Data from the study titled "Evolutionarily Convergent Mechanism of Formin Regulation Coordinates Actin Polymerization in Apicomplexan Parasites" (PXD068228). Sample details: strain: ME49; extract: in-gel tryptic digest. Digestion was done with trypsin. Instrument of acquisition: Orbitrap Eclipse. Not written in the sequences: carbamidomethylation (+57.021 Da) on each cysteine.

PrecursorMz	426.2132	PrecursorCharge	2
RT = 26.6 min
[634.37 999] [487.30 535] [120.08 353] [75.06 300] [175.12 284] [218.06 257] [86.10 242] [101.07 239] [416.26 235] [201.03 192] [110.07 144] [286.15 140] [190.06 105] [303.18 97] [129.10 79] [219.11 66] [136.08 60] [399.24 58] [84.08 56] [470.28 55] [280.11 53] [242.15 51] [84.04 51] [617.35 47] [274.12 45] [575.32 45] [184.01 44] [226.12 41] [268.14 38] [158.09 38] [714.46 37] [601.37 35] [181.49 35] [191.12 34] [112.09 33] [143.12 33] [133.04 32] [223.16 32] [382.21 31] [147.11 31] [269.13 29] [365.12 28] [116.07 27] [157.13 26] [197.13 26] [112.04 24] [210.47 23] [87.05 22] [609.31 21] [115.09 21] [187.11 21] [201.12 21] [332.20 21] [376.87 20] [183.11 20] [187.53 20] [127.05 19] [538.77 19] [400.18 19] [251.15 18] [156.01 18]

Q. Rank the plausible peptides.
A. GCFALQR (0.99)

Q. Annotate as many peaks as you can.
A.
- Q-NH3 immonium, 84.04
- L/I immonium, 86.10
- Q immonium, 101.07
- R-NH3 immonium, 112.09
- F immonium, 120.08
- C(cam) immonium, 133.04
- y1-NH3, 158.09
- y1, 175.12
- a2, 190.06
- internal FA-CO, 191.12
- b2, 218.06
- internal FA, 219.11
- internal LQ, 242.15
- y2-NH3, 286.15
- y2, 303.18
- internal FAL, 332.20
- b3, 365.12
- y3-NH3, 399.24
- y3, 416.26
- y4-NH3, 470.28
- y4, 487.30
- y5-NH3, 617.35
- y5, 634.37

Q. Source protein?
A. Uncharacterized protein (TGME49_239800, S8F4N2), residues 277 to 283.

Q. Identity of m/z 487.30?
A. m/z 487.30 is assigned as y4, that is, the last 4 residues (ALQR), charge 1+.